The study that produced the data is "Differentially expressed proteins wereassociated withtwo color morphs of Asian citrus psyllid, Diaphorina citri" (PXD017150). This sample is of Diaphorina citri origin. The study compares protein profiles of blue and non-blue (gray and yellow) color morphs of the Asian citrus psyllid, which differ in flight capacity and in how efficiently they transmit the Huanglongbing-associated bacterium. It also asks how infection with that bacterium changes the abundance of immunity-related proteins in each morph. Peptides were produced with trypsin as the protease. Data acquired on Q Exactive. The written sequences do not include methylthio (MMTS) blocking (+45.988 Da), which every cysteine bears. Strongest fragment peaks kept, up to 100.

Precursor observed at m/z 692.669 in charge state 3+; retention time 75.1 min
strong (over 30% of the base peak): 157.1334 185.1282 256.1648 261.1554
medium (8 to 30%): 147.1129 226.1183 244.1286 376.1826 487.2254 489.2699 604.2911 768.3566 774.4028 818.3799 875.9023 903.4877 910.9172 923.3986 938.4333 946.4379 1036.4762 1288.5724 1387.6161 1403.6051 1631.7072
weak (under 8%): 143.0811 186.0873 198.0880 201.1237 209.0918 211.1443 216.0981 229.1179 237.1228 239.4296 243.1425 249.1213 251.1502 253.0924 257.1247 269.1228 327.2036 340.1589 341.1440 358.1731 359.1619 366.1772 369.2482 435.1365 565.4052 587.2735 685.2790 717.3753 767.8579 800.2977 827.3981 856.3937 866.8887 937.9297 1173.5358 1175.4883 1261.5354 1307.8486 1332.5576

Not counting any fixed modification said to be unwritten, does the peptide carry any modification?
No, nothing to report.

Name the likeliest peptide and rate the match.
ALAANTFVDHLCGLDIDNK
Assignment confidence: confident

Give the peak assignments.
- 147.11: y1
- 261.16: y2
- 376.18: y3
- 489.27: y4
- 604.29: y5
- 717.38: y6
- 774.40: y7
- 923.40: y8
- 1036.48: y9
- 1173.54: y10
- 587.27: y10^2+
- 1288.57: y11
- 1387.62: y12
- 767.86: y13^2+
- 818.38: y14^2+
- 910.92: y16^2+
- 946.44: y17^2+
- 185.13: b2
- 256.16: b3
- 327.20: b4
- 244.13: y2-17
- 358.17: y3-18
- 359.16: y3-17
- 866.89: y15-17^2+
- 937.93: y17-17^2+
- 157.13: a2
- 143.08: int. AA
- 186.09: int. AN
- 198.09: int. NT-18
- 201.12: int. LD-28
- 216.10: int. NT
- 229.12: int. LD
- 249.12: int. TF
- 251.15: int. HL
- 253.09: int. DH
- 257.12: int. AAN
- 366.18: int. DHL
- 435.14: int. CGLD
- 768.36: y13^2+ M+1
- 938.43: y17-17^2+ M+1

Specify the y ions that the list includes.
y1, y2, y3, y4, y5, y6, y7, y8, y9, y10, y11, y12, y13, y14, y16 and y17.

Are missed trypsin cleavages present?
None were missed.

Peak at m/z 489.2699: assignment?
The ion observed at m/z 489.2699 is y4. It represents the last 4 residues (IDNK), charge 1+.

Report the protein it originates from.
pyruvate kinase (LOC103517401, A0A3Q0JE86), residues 27 to 45 (shared; other genes: 1).